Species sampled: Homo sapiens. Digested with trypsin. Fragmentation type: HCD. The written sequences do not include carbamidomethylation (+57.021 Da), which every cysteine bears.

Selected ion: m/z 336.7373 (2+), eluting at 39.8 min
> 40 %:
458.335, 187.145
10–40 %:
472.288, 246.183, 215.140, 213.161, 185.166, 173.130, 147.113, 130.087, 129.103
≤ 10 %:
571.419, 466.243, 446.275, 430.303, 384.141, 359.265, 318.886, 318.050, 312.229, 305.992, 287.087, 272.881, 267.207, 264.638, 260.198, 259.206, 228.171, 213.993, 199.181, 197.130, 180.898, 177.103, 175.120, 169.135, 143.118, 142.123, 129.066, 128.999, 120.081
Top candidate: TIVLVK
ID confidence: medium
Runners-up: TLVLVK - very low
Labelled peaks for the first candidate: y1-H2O (129.10); y1-NH3 (130.09); y1 (147.11); int(IV-CO) (185.17); a2 (187.15); b2-H2O (197.13); int(IV) (213.16); b2 (215.14); y2-H2O (228.17); y2 (246.18); int(VLV) (312.23); y3 (359.27); y4 (458.34); y5 (571.42)